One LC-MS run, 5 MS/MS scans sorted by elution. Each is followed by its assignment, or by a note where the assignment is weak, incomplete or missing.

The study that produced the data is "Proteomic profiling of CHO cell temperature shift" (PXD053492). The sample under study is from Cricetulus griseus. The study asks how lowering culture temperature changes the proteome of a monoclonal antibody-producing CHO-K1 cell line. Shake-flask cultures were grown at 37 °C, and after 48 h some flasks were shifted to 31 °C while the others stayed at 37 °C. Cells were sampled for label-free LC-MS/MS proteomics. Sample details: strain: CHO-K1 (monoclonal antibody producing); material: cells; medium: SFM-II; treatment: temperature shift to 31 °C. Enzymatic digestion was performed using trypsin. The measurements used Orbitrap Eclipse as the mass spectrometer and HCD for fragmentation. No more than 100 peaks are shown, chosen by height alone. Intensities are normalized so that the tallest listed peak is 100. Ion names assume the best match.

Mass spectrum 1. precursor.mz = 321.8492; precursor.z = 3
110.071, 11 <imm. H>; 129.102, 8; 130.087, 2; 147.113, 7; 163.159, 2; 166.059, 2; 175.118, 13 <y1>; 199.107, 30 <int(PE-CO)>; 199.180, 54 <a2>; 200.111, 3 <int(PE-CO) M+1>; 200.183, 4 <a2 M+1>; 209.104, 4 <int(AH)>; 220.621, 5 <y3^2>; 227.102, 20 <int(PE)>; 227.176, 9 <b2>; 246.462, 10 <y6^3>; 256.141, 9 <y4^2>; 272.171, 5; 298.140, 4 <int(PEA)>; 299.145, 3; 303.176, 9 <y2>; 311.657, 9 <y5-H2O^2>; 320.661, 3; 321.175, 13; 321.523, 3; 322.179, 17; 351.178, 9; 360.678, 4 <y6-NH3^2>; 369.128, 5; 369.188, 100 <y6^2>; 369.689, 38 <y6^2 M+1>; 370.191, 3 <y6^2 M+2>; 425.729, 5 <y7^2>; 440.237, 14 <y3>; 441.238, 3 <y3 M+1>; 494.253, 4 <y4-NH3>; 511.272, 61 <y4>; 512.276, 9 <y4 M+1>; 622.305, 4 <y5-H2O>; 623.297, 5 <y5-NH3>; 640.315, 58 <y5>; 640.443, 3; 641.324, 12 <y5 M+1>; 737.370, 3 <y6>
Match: ILPEAHQR
Est. probability: 99%
Theoretical neutral mass: 962.5298 Da
Intensity explained: 86%

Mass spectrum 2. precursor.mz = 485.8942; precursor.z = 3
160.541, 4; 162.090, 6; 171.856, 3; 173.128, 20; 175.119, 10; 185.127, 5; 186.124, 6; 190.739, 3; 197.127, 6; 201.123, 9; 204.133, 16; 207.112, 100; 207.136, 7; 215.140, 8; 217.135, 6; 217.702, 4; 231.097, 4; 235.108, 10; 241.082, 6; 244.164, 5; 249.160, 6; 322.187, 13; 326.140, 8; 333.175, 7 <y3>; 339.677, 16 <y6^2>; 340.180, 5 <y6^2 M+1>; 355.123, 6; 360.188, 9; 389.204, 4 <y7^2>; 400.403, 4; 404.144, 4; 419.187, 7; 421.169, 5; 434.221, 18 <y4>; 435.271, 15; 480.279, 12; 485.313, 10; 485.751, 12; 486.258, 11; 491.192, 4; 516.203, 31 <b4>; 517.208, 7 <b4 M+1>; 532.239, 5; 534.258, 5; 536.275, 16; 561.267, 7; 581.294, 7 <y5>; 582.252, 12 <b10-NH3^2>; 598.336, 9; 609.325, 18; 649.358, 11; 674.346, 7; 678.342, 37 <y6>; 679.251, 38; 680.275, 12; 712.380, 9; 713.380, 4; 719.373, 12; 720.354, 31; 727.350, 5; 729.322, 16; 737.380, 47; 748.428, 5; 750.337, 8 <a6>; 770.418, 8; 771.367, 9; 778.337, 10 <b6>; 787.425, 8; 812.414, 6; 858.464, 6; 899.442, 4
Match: DREDYVPFTGEK
Est. probability: 98%
Theoretical neutral mass: 1454.6678 Da
Intensity explained: 20%

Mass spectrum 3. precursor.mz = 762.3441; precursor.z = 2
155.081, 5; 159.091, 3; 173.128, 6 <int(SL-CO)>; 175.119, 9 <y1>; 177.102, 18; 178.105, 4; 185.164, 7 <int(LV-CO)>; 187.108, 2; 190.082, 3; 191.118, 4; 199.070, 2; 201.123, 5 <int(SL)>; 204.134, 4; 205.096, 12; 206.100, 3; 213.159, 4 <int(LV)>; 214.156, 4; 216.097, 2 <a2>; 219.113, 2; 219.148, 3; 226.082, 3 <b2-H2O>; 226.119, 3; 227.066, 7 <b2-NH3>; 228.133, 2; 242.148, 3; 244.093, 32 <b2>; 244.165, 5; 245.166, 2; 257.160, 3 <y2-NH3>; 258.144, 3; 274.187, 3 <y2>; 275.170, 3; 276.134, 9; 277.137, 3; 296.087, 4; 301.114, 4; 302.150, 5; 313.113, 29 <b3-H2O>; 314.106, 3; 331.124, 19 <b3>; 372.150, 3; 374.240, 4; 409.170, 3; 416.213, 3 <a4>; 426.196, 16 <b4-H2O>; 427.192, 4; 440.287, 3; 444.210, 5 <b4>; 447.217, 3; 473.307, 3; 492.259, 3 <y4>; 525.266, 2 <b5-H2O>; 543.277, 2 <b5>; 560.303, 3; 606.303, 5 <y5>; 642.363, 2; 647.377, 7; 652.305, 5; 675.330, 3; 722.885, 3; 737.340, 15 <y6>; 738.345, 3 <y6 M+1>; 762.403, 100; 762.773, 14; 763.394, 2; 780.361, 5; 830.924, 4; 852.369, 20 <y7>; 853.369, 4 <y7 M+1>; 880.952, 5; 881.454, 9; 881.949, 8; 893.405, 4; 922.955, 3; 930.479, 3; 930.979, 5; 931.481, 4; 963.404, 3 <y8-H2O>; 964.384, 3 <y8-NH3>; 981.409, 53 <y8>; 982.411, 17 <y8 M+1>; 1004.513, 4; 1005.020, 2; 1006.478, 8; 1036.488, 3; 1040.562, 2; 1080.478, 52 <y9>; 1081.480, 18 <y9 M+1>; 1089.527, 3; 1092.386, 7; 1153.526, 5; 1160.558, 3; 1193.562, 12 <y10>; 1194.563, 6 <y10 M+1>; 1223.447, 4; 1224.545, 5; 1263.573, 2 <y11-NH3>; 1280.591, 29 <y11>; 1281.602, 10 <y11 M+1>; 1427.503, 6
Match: DQSLVEDMNSMVR
Est. probability: 99%
Theoretical neutral mass: 1522.6756 Da
Intensity explained: 52%
Protein match: Phospholipase B-like (Plbd2, G3I6T1)
Position in protein: 461-473
Species: Cricetulus griseus

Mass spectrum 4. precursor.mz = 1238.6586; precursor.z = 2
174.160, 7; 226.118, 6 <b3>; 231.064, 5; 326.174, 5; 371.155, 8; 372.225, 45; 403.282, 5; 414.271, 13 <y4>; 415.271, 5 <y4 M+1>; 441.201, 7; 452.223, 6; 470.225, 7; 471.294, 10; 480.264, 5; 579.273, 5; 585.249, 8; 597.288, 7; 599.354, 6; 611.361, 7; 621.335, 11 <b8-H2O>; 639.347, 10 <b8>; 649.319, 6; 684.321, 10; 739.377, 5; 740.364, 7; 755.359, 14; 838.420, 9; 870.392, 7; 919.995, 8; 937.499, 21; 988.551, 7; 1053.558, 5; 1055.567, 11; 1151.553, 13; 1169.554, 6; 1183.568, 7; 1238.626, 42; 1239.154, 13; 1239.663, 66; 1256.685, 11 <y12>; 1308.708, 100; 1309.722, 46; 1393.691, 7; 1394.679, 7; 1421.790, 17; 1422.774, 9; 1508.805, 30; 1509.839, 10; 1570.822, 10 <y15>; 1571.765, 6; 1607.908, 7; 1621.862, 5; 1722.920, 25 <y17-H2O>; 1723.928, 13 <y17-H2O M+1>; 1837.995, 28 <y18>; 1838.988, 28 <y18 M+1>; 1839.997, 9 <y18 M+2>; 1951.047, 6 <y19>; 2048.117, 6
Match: GPAVGGSLPGISVQGLEGNLQMPGIK
Est. probability: 60%

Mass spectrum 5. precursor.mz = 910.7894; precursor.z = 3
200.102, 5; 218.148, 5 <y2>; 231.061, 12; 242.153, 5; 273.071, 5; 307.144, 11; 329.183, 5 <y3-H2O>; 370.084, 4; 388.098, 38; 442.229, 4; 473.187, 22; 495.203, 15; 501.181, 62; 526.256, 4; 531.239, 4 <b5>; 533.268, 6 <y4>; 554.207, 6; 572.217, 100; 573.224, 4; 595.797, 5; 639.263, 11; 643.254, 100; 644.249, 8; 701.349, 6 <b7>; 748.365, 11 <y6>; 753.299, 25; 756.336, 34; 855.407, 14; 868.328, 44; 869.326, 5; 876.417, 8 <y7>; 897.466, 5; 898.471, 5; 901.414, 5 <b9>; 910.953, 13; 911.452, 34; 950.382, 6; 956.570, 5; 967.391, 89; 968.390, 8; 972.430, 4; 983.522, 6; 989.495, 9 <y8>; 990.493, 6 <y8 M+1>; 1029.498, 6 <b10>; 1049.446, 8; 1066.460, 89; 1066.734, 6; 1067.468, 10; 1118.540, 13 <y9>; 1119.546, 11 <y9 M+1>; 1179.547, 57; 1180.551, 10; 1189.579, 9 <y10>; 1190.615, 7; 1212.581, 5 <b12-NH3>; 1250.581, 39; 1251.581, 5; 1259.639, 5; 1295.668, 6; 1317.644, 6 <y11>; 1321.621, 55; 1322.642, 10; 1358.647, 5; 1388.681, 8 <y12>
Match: VSTDQVAAEQLSLAQAELQSQWEAK
Est. probability: 90%
Theoretical neutral mass: 2729.3508 Da
Intensity explained: 11%